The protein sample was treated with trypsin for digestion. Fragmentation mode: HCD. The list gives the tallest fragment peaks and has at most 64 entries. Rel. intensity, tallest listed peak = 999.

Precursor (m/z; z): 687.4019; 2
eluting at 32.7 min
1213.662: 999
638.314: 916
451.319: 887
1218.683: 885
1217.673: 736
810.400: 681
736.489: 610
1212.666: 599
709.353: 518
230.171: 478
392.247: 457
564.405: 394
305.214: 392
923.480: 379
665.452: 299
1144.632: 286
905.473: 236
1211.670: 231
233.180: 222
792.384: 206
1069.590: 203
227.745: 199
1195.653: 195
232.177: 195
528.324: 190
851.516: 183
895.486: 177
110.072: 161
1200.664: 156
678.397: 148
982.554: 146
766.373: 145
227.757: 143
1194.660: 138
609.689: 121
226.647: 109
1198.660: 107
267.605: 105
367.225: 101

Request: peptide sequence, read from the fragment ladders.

The precursor is at m/z 687.4019, its charge is 2+, and its neutral mass is 1372.789 Da.

y series, reading in from the C-terminus, initial value water plus a proton (19.018):
y1 451.319: +432.301 = K(+304.21)
y2 564.405: +113.086 = L/I
y3 665.452: +101.047 = T
y4 736.489: +71.037 = A
y5 851.516: +115.027 = D
y6 982.554: +131.038 = M
Spacing between the final y ion and MH+: 391.24 = S with the terminal +304.21

Stepping through the b ions from the N-terminus, beginning from a proton (1.007):
b1 392.247: +391.240 = S with the terminal +304.21
b3 638.314: +246.067 = possibly D + M
b4 709.353: +71.039 = A
b5 810.400: +101.047 = T
b6 923.480: +113.080 = L/I
The last b ion falls 432.31 short of MH+ minus water, which corresponds to K(+304.21)

Answer: the peptide is (+304.21)-SMDATLK(+304.21), with calculated mass 1372.788 Da. Caveat: nothing in these steps tells L from I.

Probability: 99%
Assignments: b(3) = 638.314; y(1) = 451.319; b(5) = 810.400; y(4) = 736.489; b(4) = 709.353; b(1) = 392.247; y(2) = 564.405; intact tag = 305.214; b(6) = 923.480; y(3) = 665.452; b(6)-H2O = 905.473; b(5)-H2O = 792.384; y(5) = 851.516; a(6) = 895.486; prec-H2O^2 = 678.397; y(6) = 982.554